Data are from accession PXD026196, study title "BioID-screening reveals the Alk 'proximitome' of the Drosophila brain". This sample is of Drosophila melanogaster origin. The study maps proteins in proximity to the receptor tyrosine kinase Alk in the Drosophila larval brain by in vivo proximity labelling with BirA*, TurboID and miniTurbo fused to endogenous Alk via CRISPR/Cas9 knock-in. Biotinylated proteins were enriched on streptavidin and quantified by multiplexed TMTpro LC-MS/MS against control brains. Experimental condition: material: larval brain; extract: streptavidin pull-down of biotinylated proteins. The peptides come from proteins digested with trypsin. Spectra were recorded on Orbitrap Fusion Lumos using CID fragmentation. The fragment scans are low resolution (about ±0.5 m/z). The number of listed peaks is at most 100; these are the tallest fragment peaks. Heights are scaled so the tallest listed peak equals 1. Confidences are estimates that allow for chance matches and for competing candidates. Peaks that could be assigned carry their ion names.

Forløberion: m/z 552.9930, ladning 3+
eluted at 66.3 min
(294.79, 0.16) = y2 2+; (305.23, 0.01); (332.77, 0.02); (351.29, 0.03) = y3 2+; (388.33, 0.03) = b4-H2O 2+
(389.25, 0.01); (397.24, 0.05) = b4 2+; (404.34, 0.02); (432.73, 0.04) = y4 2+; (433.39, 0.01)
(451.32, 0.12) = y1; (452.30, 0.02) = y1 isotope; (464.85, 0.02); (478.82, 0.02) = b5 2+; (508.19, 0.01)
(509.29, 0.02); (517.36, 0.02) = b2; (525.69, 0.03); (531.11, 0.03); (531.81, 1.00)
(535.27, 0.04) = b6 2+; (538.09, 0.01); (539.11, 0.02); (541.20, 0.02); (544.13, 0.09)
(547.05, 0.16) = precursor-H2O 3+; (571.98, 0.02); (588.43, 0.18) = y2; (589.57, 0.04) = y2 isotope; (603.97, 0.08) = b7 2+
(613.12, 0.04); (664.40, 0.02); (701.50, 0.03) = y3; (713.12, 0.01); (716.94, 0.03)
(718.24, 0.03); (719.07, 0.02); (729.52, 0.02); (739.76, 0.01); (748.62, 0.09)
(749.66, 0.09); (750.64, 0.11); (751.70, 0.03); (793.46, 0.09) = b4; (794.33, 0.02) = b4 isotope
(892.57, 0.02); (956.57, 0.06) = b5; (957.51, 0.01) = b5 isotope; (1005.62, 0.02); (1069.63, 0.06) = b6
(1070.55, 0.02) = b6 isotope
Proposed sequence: [TMTpro]-VLM[Oxidation]EYIHK[TMTpro]
Estimated confidence: 0.99
Modifications: a TMTpro tag on the N-terminus, oxidation on M3 and a TMTpro tag on K8 | Chemical formula: C64[13C]14H127N13[15N]4O19S | Calculated mass: 1655.9566 Da | Precursor mass error: +0.3 ppm | Share of listed intensity explained: 40% | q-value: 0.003 | From protein: Large ribosomal subunit protein eL19 (RpL19, P36241) | Residues: 137-144 | Organism: Drosophila melanogaster | Observed mass: 1655.957 Da